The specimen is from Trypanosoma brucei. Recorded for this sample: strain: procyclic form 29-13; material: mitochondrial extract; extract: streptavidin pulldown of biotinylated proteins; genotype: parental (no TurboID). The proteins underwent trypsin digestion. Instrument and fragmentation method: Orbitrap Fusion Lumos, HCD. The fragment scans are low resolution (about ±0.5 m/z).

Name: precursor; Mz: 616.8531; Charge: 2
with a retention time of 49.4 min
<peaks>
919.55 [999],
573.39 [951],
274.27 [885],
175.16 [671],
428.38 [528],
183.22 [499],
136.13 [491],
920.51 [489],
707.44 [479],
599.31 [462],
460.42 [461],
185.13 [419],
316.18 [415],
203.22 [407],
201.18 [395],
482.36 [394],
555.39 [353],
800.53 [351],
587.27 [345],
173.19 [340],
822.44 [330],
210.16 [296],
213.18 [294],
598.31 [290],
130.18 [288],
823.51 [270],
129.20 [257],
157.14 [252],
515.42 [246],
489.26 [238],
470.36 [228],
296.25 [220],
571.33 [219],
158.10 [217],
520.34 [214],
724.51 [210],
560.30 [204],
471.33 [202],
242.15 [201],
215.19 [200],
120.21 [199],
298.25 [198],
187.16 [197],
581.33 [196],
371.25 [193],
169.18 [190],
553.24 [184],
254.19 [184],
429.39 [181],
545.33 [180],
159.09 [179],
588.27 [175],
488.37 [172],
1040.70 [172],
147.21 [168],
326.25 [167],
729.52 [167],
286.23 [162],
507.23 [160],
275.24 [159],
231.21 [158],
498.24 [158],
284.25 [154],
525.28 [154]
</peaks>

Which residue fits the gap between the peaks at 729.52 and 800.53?
The step is 71.01; alanine (A) has residue mass 71.04 and matches it.

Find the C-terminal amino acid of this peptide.
K, lysine.

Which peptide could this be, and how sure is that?
TTMVATLSPLAK 0.99

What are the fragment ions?
y1-18 (129.20), y1-17 (130.18), y1 (147.21), a2 (175.16), b2-18 (185.13), b2 (203.22), b3-18 (316.18), y4 (428.38), y4 iso1 (429.39), y5 (515.42), b6-18 (587.27), b6-18 iso1 (588.27), y7 (729.52), y8 (800.53)

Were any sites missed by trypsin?
The peptide contains none.